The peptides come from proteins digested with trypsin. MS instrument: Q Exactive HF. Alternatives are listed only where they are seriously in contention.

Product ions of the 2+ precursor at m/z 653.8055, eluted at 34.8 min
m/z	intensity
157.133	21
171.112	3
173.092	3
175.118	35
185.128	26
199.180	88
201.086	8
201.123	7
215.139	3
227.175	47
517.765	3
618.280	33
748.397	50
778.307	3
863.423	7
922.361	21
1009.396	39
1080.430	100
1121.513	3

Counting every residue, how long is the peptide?
A total of 11 residues.

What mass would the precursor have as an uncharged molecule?
Taking the proton mass 1.00728 off the m/z and then multiplying by 2 gives 1305.596 Da.

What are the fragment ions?
- 157.133: internal IA-CO
- 175.118: y1
- 185.128: internal IA
- 199.180: a2
- 227.175: b2
- 618.280: y4
- 778.307: y5
- 922.361: y7
- 1009.396: y8
- 1080.430: y9

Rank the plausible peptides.
LIASGSC[Carbamidomethyl]PWC[Carbamidomethyl]R
Match probability: 0.99

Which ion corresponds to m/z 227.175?
Identity of m/z 227.175: b2 - the first 2 residues (LI), charge 1+.

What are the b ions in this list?
b2.

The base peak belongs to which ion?
Ion y9 is the peak at m/z 1080.430: the last 9 residues (ASGSCPWCR), charge 1+.